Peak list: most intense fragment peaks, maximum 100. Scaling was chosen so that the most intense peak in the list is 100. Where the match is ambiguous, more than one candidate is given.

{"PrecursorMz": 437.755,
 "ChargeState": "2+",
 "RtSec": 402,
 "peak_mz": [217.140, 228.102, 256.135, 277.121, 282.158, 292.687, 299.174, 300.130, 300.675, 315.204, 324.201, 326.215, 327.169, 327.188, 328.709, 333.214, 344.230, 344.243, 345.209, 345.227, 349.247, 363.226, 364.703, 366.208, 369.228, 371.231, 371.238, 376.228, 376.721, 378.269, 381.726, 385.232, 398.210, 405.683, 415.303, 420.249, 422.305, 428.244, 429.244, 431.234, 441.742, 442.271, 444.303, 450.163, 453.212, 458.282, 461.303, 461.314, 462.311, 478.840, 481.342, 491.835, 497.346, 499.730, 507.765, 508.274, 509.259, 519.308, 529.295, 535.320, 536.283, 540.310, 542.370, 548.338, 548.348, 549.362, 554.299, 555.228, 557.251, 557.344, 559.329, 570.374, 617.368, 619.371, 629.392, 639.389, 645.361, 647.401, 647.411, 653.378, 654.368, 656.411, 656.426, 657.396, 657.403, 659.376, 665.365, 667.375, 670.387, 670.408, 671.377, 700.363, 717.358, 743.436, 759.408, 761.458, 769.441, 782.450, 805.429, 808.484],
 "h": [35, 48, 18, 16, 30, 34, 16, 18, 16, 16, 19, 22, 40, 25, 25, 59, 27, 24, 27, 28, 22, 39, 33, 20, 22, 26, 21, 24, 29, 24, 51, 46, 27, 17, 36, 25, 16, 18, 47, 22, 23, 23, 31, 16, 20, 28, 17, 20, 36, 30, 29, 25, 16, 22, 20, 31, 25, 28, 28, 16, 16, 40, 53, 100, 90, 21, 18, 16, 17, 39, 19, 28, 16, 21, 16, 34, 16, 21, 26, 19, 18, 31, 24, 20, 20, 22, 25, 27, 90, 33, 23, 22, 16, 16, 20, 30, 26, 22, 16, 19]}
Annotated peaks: {"228.102": "b(2)", "299.174": "a(3)", "315.204": "y(3)-H2O", "327.169": "b(3)", "327.188": "b(6)-NH3^2+", "333.214": "y(3)", "344.230": "int(SKK)", "376.228": "b(7)-H2O^2+", "376.721": "b(7)-NH3^2+", "385.232": "b(7)^2+", "429.244": "precursor-NH3^2+", "461.303": "y(4)", "548.338": "y(5)", "629.392": "y(6)-H2O", "647.411": "y(6)", "670.387": "b(6)", "743.436": "y(7)-H2O", "761.458": "y(7)", "769.441": "b(7)"}
Shortlist:
1) [+42.0106]-ANVSKKVS - 99%
Elemental formula: C37H67N11O13
Monoisotopic mass: 873.4920 Da
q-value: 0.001
Protein: H(+)/Cl(-) exchange transporter 7 (Clcn7, O70496)
Position in protein: 2-9
Organism: Mus musculus
Residues the ladder does not order: none

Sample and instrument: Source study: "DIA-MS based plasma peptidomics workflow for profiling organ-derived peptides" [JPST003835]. The sample comes from Mus musculus. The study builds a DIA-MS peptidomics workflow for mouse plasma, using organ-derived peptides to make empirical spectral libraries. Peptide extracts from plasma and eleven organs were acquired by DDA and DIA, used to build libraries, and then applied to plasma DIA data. The sample: material: liver; extract: endogenous peptide extract. Protease digestion: not performed. Acquired on timsTOF HT.